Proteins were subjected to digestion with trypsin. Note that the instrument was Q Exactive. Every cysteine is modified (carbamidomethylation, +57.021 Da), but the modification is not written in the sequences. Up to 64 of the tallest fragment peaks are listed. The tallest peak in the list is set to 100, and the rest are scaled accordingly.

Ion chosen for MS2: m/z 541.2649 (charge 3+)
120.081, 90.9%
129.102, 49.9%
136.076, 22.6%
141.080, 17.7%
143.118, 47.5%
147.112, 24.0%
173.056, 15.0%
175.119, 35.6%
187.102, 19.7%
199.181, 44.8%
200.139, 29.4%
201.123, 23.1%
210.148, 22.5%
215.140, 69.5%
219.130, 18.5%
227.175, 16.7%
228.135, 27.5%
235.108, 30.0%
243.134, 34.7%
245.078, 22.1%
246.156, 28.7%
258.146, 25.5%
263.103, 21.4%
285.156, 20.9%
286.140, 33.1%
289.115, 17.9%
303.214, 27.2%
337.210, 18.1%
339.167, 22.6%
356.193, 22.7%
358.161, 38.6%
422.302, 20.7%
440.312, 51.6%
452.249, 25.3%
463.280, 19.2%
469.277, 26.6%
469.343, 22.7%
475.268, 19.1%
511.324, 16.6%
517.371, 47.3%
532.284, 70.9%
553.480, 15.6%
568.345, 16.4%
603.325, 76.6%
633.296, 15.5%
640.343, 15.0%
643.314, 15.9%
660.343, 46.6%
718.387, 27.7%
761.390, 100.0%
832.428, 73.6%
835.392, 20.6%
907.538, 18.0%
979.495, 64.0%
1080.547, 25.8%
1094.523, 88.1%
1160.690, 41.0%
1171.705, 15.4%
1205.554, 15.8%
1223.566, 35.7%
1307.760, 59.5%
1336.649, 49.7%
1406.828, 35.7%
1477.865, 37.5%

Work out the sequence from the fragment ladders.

Precursor record: m/z 541.2649 | charge 3+ | neutral mass 1620.773 Da.

With water plus a proton (19.018) as the starting point, the y ladder from the C-terminus reads:
y1 147.112: +128.094 = K
y2 303.214: +156.102 = R
y4 475.268: +172.054 = a gap that fits D + G (order open)
y5 532.284: +57.016 = G
y6 660.343: +128.059 = Q
y7 761.390: +101.047 = T
y8 832.428: +71.038 = A
y9 979.495: +147.067 = F
y10 1094.523: +115.028 = D
y11 1223.566: +129.043 = E
y12 1336.649: +113.083 = L/I
Subtract the last y ion from the whole peptide (MH+): 285.13 = a gap that fits E + R, or V + W (order open)

The b ladder begins at 1.007 (a proton) and is read from the N-terminus:
b2 173.056: +172.049 = a gap that fits D + G (order open)
b3 286.140: +113.084 = L/I

So far the sequence reads {172.049}LLEDFATQG{172.054}RK, with masses in place of the unread parts. Mass does not tell L from I, so L stands for either.

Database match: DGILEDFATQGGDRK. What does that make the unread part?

DG weighs 172.048, for the gap of 172.049.
GD weighs 172.048, for the gap of 172.054.
Total: 1620.774 Da calculated, 1620.773 Da from the precursor.

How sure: almost certain
Identified fragments: immonium F 120.081, y1-H2O 129.102, y1 147.112, b2 173.056, a3 258.146, b3 286.140, y2 303.214, internal LED 358.161, y4 475.268, y5 532.284, y6-NH3 643.314, y6 660.343, y7 761.390, y8 832.428, y9 979.495, y10 1094.523, y11-H2O 1205.554, y11 1223.566, y12 1336.649